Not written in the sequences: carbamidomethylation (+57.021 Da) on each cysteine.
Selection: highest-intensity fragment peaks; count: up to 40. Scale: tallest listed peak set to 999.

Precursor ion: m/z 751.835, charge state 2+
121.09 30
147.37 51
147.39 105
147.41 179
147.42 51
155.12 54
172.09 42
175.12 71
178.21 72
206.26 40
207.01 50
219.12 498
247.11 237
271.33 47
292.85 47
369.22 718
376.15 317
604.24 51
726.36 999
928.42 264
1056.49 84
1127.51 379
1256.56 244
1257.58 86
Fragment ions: {"y(1)": 175.12, "y(3)": 369.22, "y(6)": 726.36, "y(8)": 928.42, "y(9)": 1056.49, "y(10)": 1127.51, "y(11)": 1256.56, "b(2)": 247.11, "b(3)": 376.15, "a(2)": 219.12}
Likeliest peptide: M[Oxidation]VEAQSDPMEPPR [99%]
Molecular formula: C61H99N17O23S2
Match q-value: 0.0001
Measured neutral mass: 1501.655 Da
Residues the ladder does not order: M1-V2, S6-D7, P8-E10

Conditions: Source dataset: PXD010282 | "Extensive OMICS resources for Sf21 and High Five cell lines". Species in the dataset: Spodoptera frugiperda and Trichoplusia ni. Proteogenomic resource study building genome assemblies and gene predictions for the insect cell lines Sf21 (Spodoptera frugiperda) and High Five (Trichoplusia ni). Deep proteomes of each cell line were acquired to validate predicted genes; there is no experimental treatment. The protein sample was treated with trypsin for digestion. Where isotope peaks gave a fragment's charge, it was converted to its singly charged m/z.